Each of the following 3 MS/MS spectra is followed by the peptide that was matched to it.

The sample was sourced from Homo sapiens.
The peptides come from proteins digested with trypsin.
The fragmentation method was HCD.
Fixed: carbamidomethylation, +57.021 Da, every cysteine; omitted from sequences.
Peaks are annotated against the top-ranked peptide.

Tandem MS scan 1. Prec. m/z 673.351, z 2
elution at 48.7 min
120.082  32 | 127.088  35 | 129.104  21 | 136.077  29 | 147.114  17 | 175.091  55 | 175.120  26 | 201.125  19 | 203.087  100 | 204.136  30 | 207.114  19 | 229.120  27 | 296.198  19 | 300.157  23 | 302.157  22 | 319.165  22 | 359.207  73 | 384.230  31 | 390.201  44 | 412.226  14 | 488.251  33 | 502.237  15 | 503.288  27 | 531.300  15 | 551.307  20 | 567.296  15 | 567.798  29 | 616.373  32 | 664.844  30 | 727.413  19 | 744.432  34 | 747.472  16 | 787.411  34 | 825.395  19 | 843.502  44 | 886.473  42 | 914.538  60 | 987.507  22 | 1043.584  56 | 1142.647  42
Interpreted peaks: 147.114 (y1) | 204.136 (y2) | 319.165 (y3) | 390.201 (y4) | 503.288 (y5) | 616.373 (y6) | 744.432 (y7) | 843.502 (y8) | 914.538 (y9) | 1043.584 (y10) | 1142.647 (y11) | 203.087 (b2) | 302.157 (b3) | 502.237 (b5) | 129.104 (y1-H2O) | 175.091 (a2) | 201.125 (internal VE-CO) | 229.120 (internal VE) | 300.157 (internal VEA)
Proposed sequence: AMVEAVQLIADGK selected as M+1 (90%)
Chemical formula: C58H101N15O19S; Backbone bonds with an ion: 11 of 12; From protein: Mitochondrial 10-formyltetrahydrofolate dehydrogenase (ALDH1L2, Q3SY69); Organism: Homo sapiens; Neutral mass: 1344.687 Da (M+1 peak)

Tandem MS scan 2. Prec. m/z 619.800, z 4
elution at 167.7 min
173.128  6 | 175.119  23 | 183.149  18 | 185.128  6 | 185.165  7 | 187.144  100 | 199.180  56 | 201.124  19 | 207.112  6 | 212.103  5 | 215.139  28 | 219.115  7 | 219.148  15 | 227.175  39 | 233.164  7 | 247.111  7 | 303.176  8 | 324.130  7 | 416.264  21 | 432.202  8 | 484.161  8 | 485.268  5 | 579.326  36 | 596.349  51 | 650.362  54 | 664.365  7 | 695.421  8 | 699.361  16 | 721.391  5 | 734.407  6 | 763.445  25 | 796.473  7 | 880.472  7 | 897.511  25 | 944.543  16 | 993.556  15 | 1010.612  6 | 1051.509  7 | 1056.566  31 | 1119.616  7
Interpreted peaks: 175.119 (y1) | 303.176 (y2) | 416.264 (y3) | 579.326 (y4) | 650.362 (y5) | 763.445 (y6) | 1119.616 (y9) | 215.139 (b2) | 187.144 (a2) | 185.128 (internal IA) | 199.180 (internal LL-CO) | 227.175 (internal LL) | 324.130 (internal ADH) | 484.161 (internal ADHC) | 485.268 (internal KQDL)
Proposed sequence: TIADHCPDSACKQDLLAYLQR selected as M+1 (90%)
Chemical formula: C104H167N31O35S2; Backbone bonds with an ion: 8 of 20; From protein: Catenin alpha-1 (CTNNA1, P35221); Organism: Homo sapiens; Neutral mass: 2475.171 Da (M+1 peak)

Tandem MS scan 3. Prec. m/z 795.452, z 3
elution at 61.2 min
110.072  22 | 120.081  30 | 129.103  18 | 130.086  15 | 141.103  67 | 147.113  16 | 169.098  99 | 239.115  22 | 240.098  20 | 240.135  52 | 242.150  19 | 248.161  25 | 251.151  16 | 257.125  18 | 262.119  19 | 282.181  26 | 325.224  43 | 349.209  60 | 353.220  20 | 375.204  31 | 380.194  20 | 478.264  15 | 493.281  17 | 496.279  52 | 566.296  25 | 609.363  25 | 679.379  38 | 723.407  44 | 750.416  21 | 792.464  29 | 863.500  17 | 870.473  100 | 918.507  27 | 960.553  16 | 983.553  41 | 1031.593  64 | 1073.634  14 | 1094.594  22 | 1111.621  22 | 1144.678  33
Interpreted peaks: 147.113 (y1) | 248.161 (y2) | 349.209 (y3) | 496.279 (y4) | 609.363 (y5) | 723.407 (y6) | 870.473 (y7) | 983.553 (y8) | 1111.621 (y9) | 169.098 (b2) | 240.135 (b3) | 353.220 (b4) | 918.507 (b9) | 1031.593 (b10) | 1144.678 (b11) | 129.103 (y1-H2O) | 130.086 (y1-NH3) | 478.264 (y4-H2O) | 1094.594 (y9-NH3) | 141.103 (a2) | 325.224 (a4) | 242.150 (internal IQ) | 251.151 (internal LH) | 257.125 (internal QQ) | 262.119 (internal FN) | 282.181 (internal PAI) | 375.204 (internal IFN) | 380.194 (internal LHE) | 493.281 (internal LHEL) | 110.072 (H immonium) | 120.081 (F immonium)
Proposed sequence: APAISVLHELIQQIFNLFTTK selected as M+1 (90%)
Chemical formula: C112H179N27O30; Backbone bonds with an ion: 15 of 20; From protein: Interferon alpha-1/13 (IFNA1, P01562); Organism: Homo sapiens; Neutral mass: 2383.334 Da (M+1 peak)